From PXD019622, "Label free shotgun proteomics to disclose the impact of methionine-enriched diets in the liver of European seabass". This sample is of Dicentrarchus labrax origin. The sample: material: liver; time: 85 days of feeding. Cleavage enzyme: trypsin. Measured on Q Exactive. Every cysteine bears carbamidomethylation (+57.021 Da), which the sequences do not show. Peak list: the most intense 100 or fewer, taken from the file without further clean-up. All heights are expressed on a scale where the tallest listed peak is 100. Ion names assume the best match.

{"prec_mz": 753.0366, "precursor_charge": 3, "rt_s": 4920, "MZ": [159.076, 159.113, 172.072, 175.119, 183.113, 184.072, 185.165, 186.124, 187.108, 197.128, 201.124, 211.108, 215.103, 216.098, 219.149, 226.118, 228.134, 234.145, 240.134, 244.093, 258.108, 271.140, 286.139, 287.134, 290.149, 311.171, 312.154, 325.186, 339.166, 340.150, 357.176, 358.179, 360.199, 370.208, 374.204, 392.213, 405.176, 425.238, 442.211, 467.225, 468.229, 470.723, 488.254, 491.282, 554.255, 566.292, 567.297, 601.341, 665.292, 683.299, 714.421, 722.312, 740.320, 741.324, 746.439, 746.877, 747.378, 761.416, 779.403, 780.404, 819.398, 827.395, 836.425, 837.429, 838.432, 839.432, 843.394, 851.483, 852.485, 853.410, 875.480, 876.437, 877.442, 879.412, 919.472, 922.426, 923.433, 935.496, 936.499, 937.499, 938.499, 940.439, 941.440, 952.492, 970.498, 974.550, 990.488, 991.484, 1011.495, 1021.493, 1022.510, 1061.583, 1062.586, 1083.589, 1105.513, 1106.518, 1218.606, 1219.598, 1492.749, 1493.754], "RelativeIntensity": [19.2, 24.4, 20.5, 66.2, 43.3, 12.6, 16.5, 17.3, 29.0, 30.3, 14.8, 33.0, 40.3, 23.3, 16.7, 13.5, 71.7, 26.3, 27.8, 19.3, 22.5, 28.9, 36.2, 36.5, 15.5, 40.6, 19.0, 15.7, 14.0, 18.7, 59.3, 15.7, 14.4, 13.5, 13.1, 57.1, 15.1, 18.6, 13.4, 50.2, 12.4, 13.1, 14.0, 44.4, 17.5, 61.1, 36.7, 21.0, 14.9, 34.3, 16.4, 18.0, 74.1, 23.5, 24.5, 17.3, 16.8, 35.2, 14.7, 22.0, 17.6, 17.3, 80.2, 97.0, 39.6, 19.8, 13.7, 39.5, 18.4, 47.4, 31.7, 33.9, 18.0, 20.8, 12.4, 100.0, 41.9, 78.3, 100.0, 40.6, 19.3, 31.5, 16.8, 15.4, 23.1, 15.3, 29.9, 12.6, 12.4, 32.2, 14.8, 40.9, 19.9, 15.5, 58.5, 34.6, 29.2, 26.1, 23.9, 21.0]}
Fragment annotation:
ion	m/z
y(2)	234.15
int GNV	271.14
int GNVV	370.21
y(4)-H2O	374.20
y(4)	392.21
b(4)	467.23
b(4) 13C	468.23
b(9)²⁺	470.72
y(5)	491.28
b(5)	554.26
b(6)-H2O	665.29
b(6)	683.30
b(7)-H2O	722.31
b(7)	740.32
b(7) 13C	741.32
y(8)	761.42
y(16)-NH3²⁺	779.40
b(8)	853.41
y(9)	876.44
y(9) 13C	877.44
b(9)-H2O	922.43
b(9)-H2O 13C	923.43
b(9)	940.44
b(9) 13C	941.44
y(19)²⁺	952.49
y(10)	990.49
y(10) 13C	991.48
b(10)-H2O	1021.49
y(11)	1105.51
y(11) 13C	1106.52
y(12)	1218.61
Peptide call: HSELSEGISVLDNN(deam)GNVVGTSK - 98%
Bond coverage: 15 of 21; Source protein: Sidoreflexin (sfxn5a, A0A8C4I6Y8); Position in protein: 203-224; Protein's organism: Dicentrarchus labrax; Precursor neutral mass: 2256.088 Da; Stretches of unproven order: H1-E3, G15-V17, G19-T20, S21-K22